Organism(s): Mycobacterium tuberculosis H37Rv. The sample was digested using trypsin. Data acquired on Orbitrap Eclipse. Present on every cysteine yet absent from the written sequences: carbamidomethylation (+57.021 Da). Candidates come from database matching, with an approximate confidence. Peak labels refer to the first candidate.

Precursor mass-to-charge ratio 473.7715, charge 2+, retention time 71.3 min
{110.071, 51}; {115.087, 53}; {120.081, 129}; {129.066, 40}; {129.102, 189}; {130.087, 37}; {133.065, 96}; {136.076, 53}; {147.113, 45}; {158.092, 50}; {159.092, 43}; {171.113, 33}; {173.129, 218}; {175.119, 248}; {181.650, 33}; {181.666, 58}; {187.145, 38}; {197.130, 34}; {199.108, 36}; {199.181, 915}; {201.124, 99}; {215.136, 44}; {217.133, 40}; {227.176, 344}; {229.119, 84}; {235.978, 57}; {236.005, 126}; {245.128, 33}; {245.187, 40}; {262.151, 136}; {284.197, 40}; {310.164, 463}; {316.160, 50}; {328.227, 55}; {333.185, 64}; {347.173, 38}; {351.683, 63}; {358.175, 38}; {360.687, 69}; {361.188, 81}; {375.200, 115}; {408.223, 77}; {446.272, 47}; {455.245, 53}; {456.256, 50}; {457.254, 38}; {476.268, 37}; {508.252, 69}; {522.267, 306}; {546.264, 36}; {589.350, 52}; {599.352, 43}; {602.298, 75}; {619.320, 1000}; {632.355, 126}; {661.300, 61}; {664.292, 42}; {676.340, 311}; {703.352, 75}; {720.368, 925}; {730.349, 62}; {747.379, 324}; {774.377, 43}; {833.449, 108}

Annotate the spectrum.
y1 175.119, y3 375.200, y4 522.267, y5 619.320, y5 2+ 310.164, y6 720.368, y6 2+ 360.687, y7 833.449, b2 227.176, b3 328.227, y1-NH3 158.092, y3-NH3 358.175, y5-NH3 602.298, y6-H2O 2+ 351.683, y7-H2O 2+ 408.223, a2 199.181, int(TP-CO) 171.113, int(TP) 199.108, int(PF-CO) 217.133, int(PF) 245.128, immonium F 120.081

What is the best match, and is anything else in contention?
LITPFAER (secure)

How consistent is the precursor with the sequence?
Calculated m/z: 473.7715; error: +0.1 ppm.